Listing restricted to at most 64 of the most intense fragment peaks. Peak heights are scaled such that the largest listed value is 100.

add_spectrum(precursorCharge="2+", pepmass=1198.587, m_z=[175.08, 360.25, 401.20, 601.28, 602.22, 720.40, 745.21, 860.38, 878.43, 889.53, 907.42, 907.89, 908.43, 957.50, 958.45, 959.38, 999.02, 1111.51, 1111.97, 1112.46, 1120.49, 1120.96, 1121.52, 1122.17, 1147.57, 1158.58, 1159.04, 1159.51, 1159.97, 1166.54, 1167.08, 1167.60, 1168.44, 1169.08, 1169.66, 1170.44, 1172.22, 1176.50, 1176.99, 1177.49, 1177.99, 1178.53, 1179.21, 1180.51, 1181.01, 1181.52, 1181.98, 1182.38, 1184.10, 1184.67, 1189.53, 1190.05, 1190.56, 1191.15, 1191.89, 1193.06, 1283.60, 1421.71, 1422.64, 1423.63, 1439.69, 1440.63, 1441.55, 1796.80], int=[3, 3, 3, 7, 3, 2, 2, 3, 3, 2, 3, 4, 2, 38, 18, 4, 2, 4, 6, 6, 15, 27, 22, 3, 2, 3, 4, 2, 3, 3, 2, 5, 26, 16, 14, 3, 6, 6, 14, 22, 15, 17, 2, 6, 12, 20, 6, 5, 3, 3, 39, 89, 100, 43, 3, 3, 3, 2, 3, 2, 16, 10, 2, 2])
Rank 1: MIRAESGPDLRYEVTSGGGGTSR, good
Modified residues: none
Molecular formula: C98H162N32O36S
Theoretical neutral mass: 2395.1550 Da
Intensity explained: 36%
Cleavages seen: 6 of 22
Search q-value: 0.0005
Organism: Homo sapiens
Precursor neutral mass: 2395.159 Da
Labelled peaks: 175.08 = y1, 401.20 = b3, 601.28 = b5, 602.22 = b5 M+1, 720.40 = y14²⁺, 745.21 = b7, 860.38 = y10-H2O, 878.43 = y10, 889.53 = y18-H2O²⁺, 957.50 = b9, 958.45 = b9 M+1, 1189.53 = p-H2O²⁺, 1190.56 = p-NH3²⁺, 1421.71 = y14-H2O, 1422.64 = y14-NH3, 1423.63 = y14-NH3 M+1, 1439.69 = y14, 1440.63 = y14 M+1

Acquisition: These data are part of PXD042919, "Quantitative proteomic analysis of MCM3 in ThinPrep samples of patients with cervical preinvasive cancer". The sample derives from Homo sapiens. Pilot clinical proteomics study testing whether proteins measured in residual ThinPrep cervical cytology samples (notably MCM3 and EVPL) can discriminate women with no lesion (NILM), ASC-US and low-grade lesion or worse (≥LSIL). These runs are the label-free DDA shotgun analyses of individual patient ThinPrep samples, measured in monthly batches on two Orbitrap instruments; targeted PRM was used for quantification. Sample conditions: material: cervical cytology cells (ThinPrep liquid-based sample); method: Orbitrap Fusion Lumos, DDA. Protease: trypsin. Fragment m/z values are accurate only to about 0.5.